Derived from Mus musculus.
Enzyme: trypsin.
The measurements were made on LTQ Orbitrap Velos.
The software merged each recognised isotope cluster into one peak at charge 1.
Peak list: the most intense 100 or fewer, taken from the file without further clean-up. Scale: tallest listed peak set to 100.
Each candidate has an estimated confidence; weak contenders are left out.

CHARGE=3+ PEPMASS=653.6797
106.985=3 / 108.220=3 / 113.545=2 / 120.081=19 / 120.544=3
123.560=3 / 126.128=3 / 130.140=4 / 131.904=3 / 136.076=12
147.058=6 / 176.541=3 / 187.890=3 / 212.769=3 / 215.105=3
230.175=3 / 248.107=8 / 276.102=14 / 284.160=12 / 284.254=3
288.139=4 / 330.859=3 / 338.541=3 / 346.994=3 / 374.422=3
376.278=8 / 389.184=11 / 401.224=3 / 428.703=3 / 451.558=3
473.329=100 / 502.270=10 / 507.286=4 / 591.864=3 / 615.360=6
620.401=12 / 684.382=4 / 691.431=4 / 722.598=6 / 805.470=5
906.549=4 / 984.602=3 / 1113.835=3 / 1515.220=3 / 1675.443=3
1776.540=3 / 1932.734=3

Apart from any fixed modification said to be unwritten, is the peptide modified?
Yes. Modification(s): propionamide on C2, propionamide on C6 and a TMT 6/10/11-plex tag on K14.

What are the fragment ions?
376.278,y1 +K[TMT6plex]
473.329,y2 +P
620.401,y3 +F
691.431,y4 +A
805.470,y5 +N
276.102,b2 +TC[Propionamide]
389.184,b3 +L
502.270,b4 +L
615.360,b5 +I
248.107,a2
288.139,int(C[Propionamide]L)
401.224,int(C[Propionamide]LL)
120.081,imm(F)
136.076,imm(Y)
126.128,reporter ion
130.140,reporter ion

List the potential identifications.
TC[Propionamide]LLIC[Propionamide]YTTNAFPK[TMT6plex]
Confidence: confident

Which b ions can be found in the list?
b2, b3, b4 and b5.

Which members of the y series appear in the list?
y1, y2, y3, y4 and y5.

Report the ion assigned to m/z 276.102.
You are looking at b2 at m/z 276.102, which corresponds to the first 2 residues (TC), charge 1+.

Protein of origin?
Rho-related GTP-binding protein RhoG (Rhog, P84096), residues 17 to 30.